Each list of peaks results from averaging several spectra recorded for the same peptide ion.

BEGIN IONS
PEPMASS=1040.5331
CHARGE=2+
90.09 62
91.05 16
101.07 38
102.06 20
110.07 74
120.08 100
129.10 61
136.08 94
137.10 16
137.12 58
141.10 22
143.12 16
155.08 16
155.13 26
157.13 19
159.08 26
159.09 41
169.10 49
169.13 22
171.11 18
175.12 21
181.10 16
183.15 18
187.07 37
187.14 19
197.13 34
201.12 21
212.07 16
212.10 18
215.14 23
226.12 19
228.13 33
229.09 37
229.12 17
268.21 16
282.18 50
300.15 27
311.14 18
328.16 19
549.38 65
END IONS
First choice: DAINNVEAYFEQHPALLK[Label:13C(6)15N(2)]
Confidence: 90%
Not ruled out: none found
Chemical formula: C88[13C]6H142N22[15N]2O29; Protein match: Low-affinity inorganic phosphate transporter PitA (pitA, P0AFJ7); Taxon: Escherichia coli
Peak assignments: 101.07: immonium Q, 102.06: immonium E, 110.07: immonium H, 120.08: immonium F, 136.08: immonium Y, 137.12: y_1-H2O, 155.13: y_1, 159.08: a_2, 187.07: b_2, 268.21: y_2, 282.18: int(PAL), 300.15: b_3, 328.16: int(NNV), 549.38: y_5

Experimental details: Source species: Escherichia coli. Tandem mass spectra were obtained by HCD.